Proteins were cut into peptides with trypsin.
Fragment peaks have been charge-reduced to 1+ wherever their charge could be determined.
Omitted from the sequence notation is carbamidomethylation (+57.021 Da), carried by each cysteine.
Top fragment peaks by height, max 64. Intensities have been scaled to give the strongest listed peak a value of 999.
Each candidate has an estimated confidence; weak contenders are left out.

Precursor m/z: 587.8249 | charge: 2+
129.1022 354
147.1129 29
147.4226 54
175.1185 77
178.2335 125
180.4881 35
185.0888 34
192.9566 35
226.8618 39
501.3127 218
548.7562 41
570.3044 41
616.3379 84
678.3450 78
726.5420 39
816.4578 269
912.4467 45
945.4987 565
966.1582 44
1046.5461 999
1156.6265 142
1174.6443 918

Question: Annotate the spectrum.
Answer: 175.1185 is y1 +R; 501.3127 is y4 +LNV; 616.3379 is y5 +D; 816.4578 is y7 +SI; 945.4987 is y8 +E; 1046.5461 is y9 +T; 1174.6443 is precursor

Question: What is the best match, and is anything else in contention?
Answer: KTESIDLNVR (0.99)

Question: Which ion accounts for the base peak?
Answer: m/z 1046.5461 corresponds to y9, i.e. the last 9 residues (TESIDLNVR), charge 1+.

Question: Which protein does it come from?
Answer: Tubulin-specific chaperone D (LOC118268415, A0A9R0F6J7, Spodoptera frugiperda), residues 605 to 614; number of other genes with the same peptide: 2.

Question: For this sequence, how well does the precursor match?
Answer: Calculation gives m/z 587.8250, hence an error of -0.1 ppm.

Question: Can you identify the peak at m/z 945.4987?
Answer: At m/z 945.4987: y8, corresponding to the last 8 residues (ESIDLNVR), charge 1+.